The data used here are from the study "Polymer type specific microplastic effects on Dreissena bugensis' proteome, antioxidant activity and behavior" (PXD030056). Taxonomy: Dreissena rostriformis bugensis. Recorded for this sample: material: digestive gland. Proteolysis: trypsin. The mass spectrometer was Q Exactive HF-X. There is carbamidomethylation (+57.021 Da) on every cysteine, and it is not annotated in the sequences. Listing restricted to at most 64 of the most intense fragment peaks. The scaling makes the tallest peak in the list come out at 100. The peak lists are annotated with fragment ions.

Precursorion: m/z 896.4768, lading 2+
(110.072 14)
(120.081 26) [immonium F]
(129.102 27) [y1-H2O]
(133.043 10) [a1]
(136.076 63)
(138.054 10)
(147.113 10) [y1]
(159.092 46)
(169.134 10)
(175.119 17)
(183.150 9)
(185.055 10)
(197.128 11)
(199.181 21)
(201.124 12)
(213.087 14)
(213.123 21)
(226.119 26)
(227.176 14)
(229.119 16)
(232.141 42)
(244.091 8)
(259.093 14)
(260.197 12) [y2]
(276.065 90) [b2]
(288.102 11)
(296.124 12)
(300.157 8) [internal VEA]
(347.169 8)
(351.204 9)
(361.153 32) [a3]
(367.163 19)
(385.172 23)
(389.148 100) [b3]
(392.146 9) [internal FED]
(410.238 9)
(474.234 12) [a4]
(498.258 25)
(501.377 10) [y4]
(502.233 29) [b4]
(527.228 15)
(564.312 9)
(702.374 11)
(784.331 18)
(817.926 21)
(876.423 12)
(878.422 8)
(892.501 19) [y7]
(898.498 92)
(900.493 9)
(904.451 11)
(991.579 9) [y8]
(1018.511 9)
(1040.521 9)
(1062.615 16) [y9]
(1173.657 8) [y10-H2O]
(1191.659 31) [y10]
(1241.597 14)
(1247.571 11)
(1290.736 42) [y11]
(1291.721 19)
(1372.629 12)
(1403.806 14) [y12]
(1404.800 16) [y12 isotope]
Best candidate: CDIIVEAVFEDLKLK
Confidence: confident, 99%
Modified residues: only the fixed ones | Molecular formula: C81H134N18O25S | Calculated mass: 1790.9488 Da | Intensity explained: 41% | Bond coverage: 10 of 14 | Neutral mass: 1790.939 Da | Stretches of unproven order: C1-D2, F9-D11, L12-K13